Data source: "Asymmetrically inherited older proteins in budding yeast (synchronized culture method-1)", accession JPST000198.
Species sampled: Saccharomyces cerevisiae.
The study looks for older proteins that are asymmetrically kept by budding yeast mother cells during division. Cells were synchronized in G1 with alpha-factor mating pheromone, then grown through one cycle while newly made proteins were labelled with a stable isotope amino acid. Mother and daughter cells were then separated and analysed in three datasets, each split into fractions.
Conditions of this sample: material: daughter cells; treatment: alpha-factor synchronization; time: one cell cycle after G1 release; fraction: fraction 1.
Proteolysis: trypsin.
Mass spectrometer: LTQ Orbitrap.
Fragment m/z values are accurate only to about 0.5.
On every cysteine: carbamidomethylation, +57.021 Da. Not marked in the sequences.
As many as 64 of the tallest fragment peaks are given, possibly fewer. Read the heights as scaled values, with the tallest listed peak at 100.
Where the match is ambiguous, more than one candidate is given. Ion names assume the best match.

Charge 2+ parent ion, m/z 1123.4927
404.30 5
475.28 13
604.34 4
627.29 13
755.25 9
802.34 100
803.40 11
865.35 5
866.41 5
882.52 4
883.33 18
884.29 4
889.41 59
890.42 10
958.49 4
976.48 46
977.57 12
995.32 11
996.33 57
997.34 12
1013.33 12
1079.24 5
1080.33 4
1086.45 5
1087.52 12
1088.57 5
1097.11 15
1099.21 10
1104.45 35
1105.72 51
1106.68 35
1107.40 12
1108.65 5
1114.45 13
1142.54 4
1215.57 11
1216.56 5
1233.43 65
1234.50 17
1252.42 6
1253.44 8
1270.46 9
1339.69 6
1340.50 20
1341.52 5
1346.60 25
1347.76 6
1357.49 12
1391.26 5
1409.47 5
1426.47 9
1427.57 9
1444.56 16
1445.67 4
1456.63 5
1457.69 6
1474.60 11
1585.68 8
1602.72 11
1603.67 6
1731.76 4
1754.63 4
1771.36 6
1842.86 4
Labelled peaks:
ion	m/z
y3 +NDR	404.30
y4 +A	475.28
y5 +E	604.34
y7 +PT	802.34
y8 +S	889.41
y9 +S	976.48
y10 +Q	1104.45
y11 +E	1233.43
y12 +I	1346.60
y13 +Q	1474.60
y14 +Q	1602.72
y15 +E	1731.76
b8	1013.33
b9 +E	1142.54
b10 +Q	1270.46
b11 +S	1357.49
b12 +S	1444.56
y9-H2O	958.49
y10-H2O	1086.45
y10-NH3	1087.52
y11-H2O	1215.57
y13-H2O	1456.63
y13-NH3	1457.69
y14-NH3	1585.68
b5-NH3	627.29
b6-NH3	755.25
b7-NH3	883.33
b8-H2O	995.32
b8-NH3	996.33
b10-H2O	1252.42
b10-NH3	1253.44
b11-NH3	1340.50
b12-H2O	1426.47
b15-NH3	1754.63
y7 M+1	803.40
b7-NH3 M+1	884.29
y8 M+1	890.42
y9 M+1	977.57
b8-NH3 M+1	997.34
y10-NH3 M+1	1088.57
y11 M+1	1234.50
b11-NH3 M+1	1341.52
y12 M+1	1347.76
b12 M+1	1445.67
y14 M+1	1603.67
Candidates, best first:
1. QEEQEQQIEQSSPTEANDR	0.99
Modifications: none; Elemental formula: C88H140N28O41; Monoisotopic mass: 2244.9731 Da; Precursor mass error: -1.0 ppm; Share of listed intensity explained: 78%; Backbone bonds with an ion: 12 of 18; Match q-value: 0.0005; Protein match: Adenylate cyclase (CYR1, P08678); Protein's organism: Saccharomyces cerevisiae; Observed mass: 2244.971 Da